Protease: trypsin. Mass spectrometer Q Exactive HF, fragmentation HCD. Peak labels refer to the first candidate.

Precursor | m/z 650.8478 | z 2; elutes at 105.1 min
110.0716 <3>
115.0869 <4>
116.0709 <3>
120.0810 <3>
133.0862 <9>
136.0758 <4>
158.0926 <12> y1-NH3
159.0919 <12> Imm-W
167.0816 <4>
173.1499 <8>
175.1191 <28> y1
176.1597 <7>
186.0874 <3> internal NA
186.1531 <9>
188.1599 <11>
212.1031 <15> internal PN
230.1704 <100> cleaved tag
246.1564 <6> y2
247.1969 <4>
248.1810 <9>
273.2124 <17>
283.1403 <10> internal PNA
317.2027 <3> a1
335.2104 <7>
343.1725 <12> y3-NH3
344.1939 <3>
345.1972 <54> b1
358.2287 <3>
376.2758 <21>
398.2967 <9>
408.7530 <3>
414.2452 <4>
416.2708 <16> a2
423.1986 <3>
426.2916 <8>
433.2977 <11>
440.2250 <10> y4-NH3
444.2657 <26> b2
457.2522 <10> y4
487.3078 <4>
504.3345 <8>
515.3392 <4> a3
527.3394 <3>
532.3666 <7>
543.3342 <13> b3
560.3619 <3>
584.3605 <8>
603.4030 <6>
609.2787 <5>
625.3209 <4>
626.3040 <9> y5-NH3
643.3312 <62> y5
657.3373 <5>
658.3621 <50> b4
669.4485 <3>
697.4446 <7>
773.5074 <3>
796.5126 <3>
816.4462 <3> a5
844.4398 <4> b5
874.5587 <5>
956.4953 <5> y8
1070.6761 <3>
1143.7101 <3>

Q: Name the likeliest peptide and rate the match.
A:
  [+229.1629]-DVVDWPNAR (confident)

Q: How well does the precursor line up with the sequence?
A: Calc. m/z 650.8460, error +2.8 ppm.

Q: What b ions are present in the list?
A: b1, b2, b3, b4 and b5.